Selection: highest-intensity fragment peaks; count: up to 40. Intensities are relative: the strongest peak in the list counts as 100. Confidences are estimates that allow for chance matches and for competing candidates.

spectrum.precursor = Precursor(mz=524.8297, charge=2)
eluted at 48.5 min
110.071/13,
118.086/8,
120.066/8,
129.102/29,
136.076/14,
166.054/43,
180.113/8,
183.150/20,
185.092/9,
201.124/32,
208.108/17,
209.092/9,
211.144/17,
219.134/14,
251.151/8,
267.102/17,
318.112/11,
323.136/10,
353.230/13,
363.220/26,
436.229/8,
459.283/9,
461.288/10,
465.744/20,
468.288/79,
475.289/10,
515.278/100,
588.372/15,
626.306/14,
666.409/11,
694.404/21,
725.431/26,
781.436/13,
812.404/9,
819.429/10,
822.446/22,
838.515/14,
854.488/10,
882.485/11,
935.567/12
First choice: IPLHLKSQL
Match probability: 98%
Molecular formula: C49H85N13O12
Theoretical neutral mass: 1047.6441 Da
Share of listed intensity explained: 33%
Ions assigned: 110.071 H immonium | 183.150 a2 | 211.144 b2 | 363.220 y6++ | 459.283 b8++ | 461.288 b4 | 468.288 y8++ | 475.289 y4 | 588.372 y5 | 725.431 y6 | 838.515 y7 | 935.567 y8

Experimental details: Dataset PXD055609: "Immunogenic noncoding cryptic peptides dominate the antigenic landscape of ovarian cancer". Species: Homo sapiens. Conditions of this sample: clinical group: metastatic ovarian cancer; extract: HLA class I immunopeptidome. The experiment did not involve protease digestion of the sample. Instrument used: Orbitrap Eclipse. Fragmentation used: HCD.